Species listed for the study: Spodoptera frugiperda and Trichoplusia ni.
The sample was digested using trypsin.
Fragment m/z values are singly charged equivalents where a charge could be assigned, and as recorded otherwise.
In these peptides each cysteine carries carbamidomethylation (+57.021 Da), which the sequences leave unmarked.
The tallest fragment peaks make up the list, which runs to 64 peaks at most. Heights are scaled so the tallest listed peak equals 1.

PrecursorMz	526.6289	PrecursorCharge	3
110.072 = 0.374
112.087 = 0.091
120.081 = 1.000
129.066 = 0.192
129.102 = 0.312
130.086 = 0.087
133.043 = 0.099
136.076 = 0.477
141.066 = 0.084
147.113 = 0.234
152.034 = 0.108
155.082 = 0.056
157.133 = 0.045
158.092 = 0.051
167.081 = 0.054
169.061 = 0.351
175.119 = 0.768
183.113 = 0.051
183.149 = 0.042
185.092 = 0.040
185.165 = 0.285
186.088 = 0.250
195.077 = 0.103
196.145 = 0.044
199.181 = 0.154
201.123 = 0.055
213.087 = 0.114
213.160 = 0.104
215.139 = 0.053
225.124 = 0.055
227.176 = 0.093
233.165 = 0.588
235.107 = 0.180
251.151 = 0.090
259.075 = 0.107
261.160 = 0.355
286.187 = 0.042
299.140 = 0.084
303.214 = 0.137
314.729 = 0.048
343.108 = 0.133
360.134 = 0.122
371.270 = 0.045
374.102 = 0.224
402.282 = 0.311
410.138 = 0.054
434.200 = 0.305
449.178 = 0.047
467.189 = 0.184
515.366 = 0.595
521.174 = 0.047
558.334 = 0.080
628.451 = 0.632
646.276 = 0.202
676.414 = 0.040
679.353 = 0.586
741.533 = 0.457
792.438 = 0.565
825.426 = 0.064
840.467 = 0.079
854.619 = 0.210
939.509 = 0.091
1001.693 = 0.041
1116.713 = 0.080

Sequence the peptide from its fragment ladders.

The precursor is at m/z 526.6289, its charge is 3+, and its neutral mass is 1576.865 Da.

With water plus a proton (19.018) as the starting point, the y ladder from the C-terminus reads:
y1 175.119: +156.101 = R
y2 303.214: +128.095 = K
y3 402.282: +99.068 = V
y4 515.366: +113.084 = L/I
y5 628.451: +113.085 = L/I
y6 741.533: +113.082 = L/I
y7 854.619: +113.086 = L/I
y8 1001.693: +147.074 = F
y9 1116.713: +115.020 = D
Taking the last y ion from MH+ leaves 461.16 = unidentified residues

The steps fix [gap 461.16]DFLLLLVKR, where a mass stands for residues that they leave open. L = Leu or Ile.

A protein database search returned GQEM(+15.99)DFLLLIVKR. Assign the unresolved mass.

461.16: GQEM(+15.99), 461.158 by calculation
Calculated mass 1576.865 Da; observed 1576.865 Da.

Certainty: high, 99%
Ion assignments: immonium R-NH3 at 112.087, immonium F at 120.081, a2 at 158.092, b2-NH3 at 169.061, y1 at 175.119, b2 at 186.088, y2-NH3 at 286.187, y2 at 303.214, y5^2 at 314.729, y6^2 at 371.270, y3 at 402.282, int M(+15.99)DF at 410.138, y4 at 515.366, y5 at 628.451, y6 at 741.533, y7 at 854.619, y8 at 1001.693, y9 at 1116.713